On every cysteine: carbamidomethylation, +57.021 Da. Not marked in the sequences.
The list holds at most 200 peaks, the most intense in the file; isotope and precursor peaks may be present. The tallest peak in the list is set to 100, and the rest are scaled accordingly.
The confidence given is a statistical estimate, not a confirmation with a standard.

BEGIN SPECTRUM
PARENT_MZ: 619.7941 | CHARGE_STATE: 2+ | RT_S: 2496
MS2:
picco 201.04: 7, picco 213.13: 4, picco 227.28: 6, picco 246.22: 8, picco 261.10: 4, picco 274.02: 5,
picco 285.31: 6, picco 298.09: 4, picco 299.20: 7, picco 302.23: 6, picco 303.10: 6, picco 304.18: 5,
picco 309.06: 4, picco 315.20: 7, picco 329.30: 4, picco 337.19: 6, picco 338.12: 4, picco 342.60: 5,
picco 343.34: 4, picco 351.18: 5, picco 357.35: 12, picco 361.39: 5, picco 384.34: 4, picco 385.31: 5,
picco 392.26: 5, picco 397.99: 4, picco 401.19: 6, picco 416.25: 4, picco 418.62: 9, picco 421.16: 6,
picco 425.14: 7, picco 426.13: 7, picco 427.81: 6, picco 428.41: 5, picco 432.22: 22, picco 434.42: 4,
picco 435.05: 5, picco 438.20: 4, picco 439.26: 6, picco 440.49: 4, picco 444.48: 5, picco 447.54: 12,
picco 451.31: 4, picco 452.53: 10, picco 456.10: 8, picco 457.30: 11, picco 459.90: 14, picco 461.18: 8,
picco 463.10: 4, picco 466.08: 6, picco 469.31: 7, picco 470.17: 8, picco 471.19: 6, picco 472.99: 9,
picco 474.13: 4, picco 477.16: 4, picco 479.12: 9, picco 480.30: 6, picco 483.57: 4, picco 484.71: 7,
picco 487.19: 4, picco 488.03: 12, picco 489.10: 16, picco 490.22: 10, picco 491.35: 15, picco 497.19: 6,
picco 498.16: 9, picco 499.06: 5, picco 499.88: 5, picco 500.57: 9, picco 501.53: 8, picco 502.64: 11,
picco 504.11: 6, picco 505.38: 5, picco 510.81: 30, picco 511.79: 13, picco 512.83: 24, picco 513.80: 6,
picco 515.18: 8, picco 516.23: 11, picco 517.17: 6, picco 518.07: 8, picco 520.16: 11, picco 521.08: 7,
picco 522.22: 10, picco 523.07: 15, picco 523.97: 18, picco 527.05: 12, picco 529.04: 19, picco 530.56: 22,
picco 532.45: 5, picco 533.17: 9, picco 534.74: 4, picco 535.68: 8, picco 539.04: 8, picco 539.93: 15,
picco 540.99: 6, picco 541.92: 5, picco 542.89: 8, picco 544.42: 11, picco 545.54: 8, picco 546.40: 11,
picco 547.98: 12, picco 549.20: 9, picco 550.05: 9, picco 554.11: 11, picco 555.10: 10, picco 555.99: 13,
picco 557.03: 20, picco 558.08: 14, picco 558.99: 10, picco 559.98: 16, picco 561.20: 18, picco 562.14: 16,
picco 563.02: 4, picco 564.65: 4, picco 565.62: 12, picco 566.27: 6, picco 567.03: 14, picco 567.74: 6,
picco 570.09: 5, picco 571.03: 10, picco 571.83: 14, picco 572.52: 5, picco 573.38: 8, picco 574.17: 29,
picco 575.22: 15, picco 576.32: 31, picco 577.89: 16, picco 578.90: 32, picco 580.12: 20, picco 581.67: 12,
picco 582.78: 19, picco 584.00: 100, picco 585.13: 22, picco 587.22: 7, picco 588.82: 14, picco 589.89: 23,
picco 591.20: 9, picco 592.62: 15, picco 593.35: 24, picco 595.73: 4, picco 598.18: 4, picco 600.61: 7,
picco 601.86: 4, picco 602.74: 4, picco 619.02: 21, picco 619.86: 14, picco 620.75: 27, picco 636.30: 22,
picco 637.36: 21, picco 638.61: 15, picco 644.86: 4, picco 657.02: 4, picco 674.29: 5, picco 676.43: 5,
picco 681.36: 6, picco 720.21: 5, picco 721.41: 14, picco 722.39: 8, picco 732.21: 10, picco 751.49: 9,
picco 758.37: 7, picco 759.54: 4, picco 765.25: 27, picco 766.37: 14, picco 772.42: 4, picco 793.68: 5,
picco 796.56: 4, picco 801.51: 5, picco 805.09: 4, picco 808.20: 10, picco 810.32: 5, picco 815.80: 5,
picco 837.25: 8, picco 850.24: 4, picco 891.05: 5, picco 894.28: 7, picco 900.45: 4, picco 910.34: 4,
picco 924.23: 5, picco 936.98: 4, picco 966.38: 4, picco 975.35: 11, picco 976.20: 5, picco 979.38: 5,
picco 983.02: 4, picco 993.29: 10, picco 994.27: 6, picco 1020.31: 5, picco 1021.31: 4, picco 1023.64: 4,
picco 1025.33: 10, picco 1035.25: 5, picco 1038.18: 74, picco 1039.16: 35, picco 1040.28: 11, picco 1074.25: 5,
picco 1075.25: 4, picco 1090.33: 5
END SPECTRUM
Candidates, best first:
#1 SLGSEEGFGEVK (confident, 99%)
Modifications: none; Mass error: -7.3 ppm; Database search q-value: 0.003; Protein match: Succinate dehydrogenase cytochrome b556 subunit (sdhC, Q88FA5); Neutral mass: 1237.574 Da; Order not shown by the fragments: G3-S4, G9-E10, V11-K12
Peak annotations:
- y2 +VK, 246.22
- y4 +GE, 432.22
- y5 +F, 578.90
- y6 +G, 636.30
- y7 +E, 765.25
- y8 +E, 894.28
- y10 +GS, 1038.18
- y11²⁺ +L, 576.32
- b2 +SL, 201.04
- b10, 993.29
- b5-H2O, 456.10
- b10-H2O, 975.35
- y7 13C, 766.37
- b10-H2O 13C, 976.20
- b10 13C, 994.27
- y10 13C, 1039.16

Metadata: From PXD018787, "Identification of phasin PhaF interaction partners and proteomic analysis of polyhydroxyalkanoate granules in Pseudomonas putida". Sample from Pseudomonas putida KT2440. Sample conditions: strain: KT2440; material: PHA granules; medium: M63 nitrogen-limited minimal medium with 15 mM sodium octanoate; time: 24 hours; extract: glycerol gradient granule isolation. The protein sample was treated with trypsin for digestion. Fragmentation was carried out by CID, with LTQ Orbitrap Velos as the instrument. Fragment tolerance: 0.5 m/z.